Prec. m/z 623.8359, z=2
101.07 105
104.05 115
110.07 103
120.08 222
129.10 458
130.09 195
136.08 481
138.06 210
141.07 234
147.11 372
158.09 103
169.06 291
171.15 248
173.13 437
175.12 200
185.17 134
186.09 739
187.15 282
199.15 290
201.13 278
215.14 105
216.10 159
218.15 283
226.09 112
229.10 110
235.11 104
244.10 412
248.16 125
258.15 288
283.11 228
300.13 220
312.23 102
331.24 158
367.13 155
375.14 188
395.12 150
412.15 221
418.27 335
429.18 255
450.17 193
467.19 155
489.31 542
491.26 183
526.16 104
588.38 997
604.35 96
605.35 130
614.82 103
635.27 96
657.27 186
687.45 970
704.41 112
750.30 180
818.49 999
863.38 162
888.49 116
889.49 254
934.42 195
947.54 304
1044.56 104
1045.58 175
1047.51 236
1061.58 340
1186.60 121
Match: ANNEMVVASLAK [99%]
Calculated monoisotopic mass: 1245.6387 Da | Mass error: +14.8 ppm | Backbone bonds with an ion: 10 of 11 | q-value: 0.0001 | Measured neutral mass: 1245.657 Da
Matched peaks: [(104.05, "immonium M"), (129.10, "y1-H2O"), (130.09, "y1-NH3"), (147.11, "y1"), (158.09, "a2"), (169.06, "b2-NH3"), (171.15, "int VV-CO"), (186.09, "b2"), (199.15, "int VV"), (201.13, "y2-NH3"), (216.10, "int NE-CO"), (218.15, "y2"), (226.09, "int NE-H2O"), (229.10, "int NN"), (244.10, "int NE"), (258.15, "int VAS"), (283.11, "b3-NH3"), (300.13, "b3"), (331.24, "y3"), (375.14, "int NEM"), (412.15, "b4-NH3"), (418.27, "y4"), (429.18, "b4"), (489.31, "y5"), (588.38, "y6"), (614.82, "precursor-H2O²⁺"), (687.45, "y7"), (818.49, "y8"), (947.54, "y9"), (1044.56, "y10-NH3"), (1061.58, "y10")]

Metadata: Recorded for this sample: material: bacterial cells; medium: meat simulation medium; time: exponential growth phase. Digestion enzyme: trypsin. MS2 spectra: HCD, acquired on Q Exactive HF-X.